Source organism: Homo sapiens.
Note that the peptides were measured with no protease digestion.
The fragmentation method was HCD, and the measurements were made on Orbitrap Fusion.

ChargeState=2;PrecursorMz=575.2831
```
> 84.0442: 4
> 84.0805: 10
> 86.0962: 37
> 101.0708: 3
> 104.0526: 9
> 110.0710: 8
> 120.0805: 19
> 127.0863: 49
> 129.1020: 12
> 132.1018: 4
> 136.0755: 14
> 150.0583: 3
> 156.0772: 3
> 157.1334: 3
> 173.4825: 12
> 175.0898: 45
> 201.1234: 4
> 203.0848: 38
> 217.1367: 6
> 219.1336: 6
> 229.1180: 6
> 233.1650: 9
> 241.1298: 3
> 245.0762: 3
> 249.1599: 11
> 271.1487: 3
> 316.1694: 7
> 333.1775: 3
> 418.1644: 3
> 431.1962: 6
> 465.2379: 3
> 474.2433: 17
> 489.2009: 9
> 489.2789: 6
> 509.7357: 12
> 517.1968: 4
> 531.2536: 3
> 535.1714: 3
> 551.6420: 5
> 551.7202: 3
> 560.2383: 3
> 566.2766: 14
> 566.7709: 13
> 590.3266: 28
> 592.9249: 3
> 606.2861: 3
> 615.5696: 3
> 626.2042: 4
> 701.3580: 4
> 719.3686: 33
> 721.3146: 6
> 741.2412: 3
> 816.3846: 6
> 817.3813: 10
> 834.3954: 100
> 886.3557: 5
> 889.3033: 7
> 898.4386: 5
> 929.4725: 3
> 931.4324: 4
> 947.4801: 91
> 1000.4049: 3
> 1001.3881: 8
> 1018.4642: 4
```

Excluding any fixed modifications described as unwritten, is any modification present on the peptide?
No, there is none to report.

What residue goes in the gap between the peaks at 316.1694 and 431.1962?
The gap is 115.0268, which matches aspartate (D), residue mass 115.0269.

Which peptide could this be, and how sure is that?
1. AMIDETRNSL	99%

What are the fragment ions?
m/z 132.1018: y1
m/z 219.1336: y2
m/z 333.1775: y3
m/z 489.2789: y4
m/z 590.3266: y5
m/z 719.3686: y6
m/z 834.3954: y7
m/z 947.4801: y8
m/z 474.2433: y8^2
m/z 203.0848: b2
m/z 316.1694: b3
m/z 431.1962: b4
m/z 560.2383: b5
m/z 817.3813: b7
m/z 931.4324: b8
m/z 1018.4642: b9
m/z 509.7357: b9^2
m/z 201.1234: y2-18
m/z 701.3580: y6-18
m/z 816.3846: y7-18
m/z 929.4725: y8-18
m/z 465.2379: y8-18^2
m/z 531.2536: y9-17^2
m/z 175.0898: a2
m/z 566.2766: precursor-18^2
m/z 566.7709: precursor-17^2
m/z 229.1180: internal-ID
m/z 245.0762: internal-DE
m/z 489.2009: internal-MIDE
m/z 84.0442: imm E-18
m/z 86.0962: imm L/I
m/z 104.0526: imm M

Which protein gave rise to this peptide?
MICOS complex subunit MIC60 (IMMT, Q16891), residues 646 to 655.

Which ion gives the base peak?
m/z: 834.3954 | Ion: y7 | Description: the last 7 residues (DETRNSL), charge 1+